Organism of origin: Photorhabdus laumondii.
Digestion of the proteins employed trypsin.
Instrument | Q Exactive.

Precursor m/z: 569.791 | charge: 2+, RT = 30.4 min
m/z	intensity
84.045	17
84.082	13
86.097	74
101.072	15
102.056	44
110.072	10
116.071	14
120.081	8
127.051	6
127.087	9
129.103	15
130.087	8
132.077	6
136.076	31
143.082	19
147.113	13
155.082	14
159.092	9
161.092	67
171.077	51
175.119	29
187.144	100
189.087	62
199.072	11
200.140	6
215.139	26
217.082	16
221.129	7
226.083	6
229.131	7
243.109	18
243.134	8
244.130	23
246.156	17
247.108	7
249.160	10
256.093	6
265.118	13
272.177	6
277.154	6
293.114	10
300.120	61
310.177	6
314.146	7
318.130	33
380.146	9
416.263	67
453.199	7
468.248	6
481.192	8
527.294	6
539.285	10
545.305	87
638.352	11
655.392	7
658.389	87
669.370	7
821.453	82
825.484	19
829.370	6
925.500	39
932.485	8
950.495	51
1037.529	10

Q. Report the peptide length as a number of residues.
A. Number of residues: 10.

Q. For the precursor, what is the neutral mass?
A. 1137.567 Da = 2 × (m/z − 1.00728).

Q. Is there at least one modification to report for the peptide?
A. No modification to report.

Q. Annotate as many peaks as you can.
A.
  175.119 y1
  246.156 y2
  416.263 y4
  545.305 y5
  658.389 y6
  821.453 y7
  950.495 y8
  1037.529 y9
  189.087 b2
  318.130 b3
  481.192 b4
  229.131 y2-NH3
  527.294 y5-H2O
  932.485 y8-H2O
  171.077 b2-H2O
  300.120 b3-H2O
  161.092 a2
  453.199 a4
  199.072 internal-SE-H2O
  217.082 internal-SE
  243.134 internal-LE
  249.160 internal-YL-CO
  265.118 internal-EY-CO
  277.154 internal-YL
  293.114 internal-EY
  380.146 internal-SEY
  84.045 immonium E-H2O
  86.097 immonium L/I
  102.056 immonium E
  136.076 immonium Y

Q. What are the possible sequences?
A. TSEYLEGIAR
How sure: 0.99
Alternative assignments: none
Looks chimeric with: TISTVVAYASK (2+), giving y1 147.113, b2 215.139, y4 468.248, y5 539.285, y6 638.352, y9 925.500